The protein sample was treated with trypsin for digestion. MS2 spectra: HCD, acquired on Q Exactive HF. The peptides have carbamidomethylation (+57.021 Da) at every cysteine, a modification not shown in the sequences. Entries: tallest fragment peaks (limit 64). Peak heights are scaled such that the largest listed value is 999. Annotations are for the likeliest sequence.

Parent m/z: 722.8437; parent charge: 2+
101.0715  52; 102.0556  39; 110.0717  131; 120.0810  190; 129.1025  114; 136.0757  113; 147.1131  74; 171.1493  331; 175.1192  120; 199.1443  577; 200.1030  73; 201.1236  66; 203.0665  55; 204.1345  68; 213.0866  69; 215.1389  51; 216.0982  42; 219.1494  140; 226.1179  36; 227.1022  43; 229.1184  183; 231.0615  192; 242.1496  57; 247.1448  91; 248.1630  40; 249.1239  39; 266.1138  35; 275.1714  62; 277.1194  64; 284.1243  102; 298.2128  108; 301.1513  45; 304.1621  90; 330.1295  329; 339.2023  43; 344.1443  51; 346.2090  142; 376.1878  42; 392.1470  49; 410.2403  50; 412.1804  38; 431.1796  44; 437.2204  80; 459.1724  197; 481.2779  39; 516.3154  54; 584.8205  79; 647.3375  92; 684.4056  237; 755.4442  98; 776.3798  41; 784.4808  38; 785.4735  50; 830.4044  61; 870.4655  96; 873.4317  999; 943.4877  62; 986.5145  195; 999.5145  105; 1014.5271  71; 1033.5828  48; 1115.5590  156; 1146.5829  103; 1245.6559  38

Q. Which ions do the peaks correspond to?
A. y1 (175.1192), y2 (304.1621), y5 (647.3375), y6 (776.3798), y7 (873.4317), y7++ (437.2204), y8 (986.5145), y9 (1115.5590), b2 (231.0615), b3 (330.1295), b4 (459.1724), a2 (203.0665), a4 (431.1796), internal DVE (344.1443), immonium E (102.0556)

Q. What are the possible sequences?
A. {"DDVELPETLEER": "firm, 99%"}